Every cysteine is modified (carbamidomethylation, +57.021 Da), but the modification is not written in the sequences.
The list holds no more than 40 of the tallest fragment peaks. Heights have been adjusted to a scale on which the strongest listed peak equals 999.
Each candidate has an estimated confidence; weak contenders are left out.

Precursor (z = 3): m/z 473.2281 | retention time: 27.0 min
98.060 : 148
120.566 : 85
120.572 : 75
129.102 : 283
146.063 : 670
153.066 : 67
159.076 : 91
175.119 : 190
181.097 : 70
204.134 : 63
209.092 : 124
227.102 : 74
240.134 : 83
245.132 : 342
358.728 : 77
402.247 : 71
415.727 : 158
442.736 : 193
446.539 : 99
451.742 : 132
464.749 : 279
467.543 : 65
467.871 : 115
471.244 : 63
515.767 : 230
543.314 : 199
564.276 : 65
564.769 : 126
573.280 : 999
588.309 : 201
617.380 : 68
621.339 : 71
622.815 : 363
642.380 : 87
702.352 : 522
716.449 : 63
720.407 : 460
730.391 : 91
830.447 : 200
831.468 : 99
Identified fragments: 146.06 a1; 175.12 y1; 245.13 a2; 402.25 y3; 415.73 y7++; 471.24 y8-H2O++; 515.77 y9++; 564.28 y10-H2O++; 564.77 y10-NH3++; 573.28 y10++; 588.31 y5; 622.82 y11++; 702.35 y6; 830.45 y7
Assignment: [Delta:H(2)C(2)]-M[Oxidation]VDAEKNDANIR
Assignment confidence: 0.90
Modified residues: an acetaldehyde adduct on the N-terminus and oxidation on M1 | Monoisotopic mass: 1416.6667 Da | Species: Caenorhabditis elegans | Neutral mass: 1416.662 Da | Order not fixed by the main ion series: A4-E5, D8-A9, N10-I11

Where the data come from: Biological source: Caenorhabditis elegans. Conditions of this sample: treatment: BS3 cross-linking; dose: 0.5 mM BS3; extract: in-gel trypsin digest of cross-linked bands. The digesting enzyme was trypsin. MS used: Orbitrap Ascend.